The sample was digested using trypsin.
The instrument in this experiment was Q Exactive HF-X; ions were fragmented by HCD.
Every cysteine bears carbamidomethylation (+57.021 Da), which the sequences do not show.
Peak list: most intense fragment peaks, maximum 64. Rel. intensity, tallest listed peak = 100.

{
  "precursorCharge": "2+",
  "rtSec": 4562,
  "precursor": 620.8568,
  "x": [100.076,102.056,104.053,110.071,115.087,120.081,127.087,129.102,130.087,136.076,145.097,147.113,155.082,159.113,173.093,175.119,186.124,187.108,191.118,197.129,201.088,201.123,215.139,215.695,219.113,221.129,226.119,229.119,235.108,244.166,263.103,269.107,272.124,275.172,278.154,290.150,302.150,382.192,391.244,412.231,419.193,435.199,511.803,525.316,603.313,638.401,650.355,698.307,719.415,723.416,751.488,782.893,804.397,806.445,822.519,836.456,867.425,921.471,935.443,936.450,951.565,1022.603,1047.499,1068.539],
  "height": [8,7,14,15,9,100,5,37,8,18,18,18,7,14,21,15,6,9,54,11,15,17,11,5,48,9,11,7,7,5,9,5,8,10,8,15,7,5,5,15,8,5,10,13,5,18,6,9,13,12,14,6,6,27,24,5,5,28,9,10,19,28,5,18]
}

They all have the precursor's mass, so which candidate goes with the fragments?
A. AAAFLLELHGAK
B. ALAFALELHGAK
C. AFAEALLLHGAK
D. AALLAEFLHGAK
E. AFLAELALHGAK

Choice C (AFAEALLLHGAK). The b and y ion matches total 4 for A, 4 for B, 14 for C, 4 for D and 7 for E.

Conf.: high
Peak assignments: 102.06 is immonium E, 110.07 is immonium H, 120.08 is immonium F, 129.10 is y1-H2O, 130.09 is y1-NH3, 147.11 is y1, 191.12 is a2, 201.09 is int(AE), 201.12 is y2-NH3, 219.11 is b2, 272.12 is int(AEA), 275.17 is y3, 290.15 is b3, 412.23 is y4, 419.19 is b4, 511.80 is y10^2+, 525.32 is y5, 603.31 is b6, 638.40 is y6, 751.49 is y7, 822.52 is y8, 951.57 is y9, 1022.60 is y10
Probable second peptide in the scan: ATFDSGTGLLMK (2+), giving 173.09 is b2, 278.15 is y2, 719.42 is y7, 806.45 is y8, 921.47 is y9, 1068.54 is y10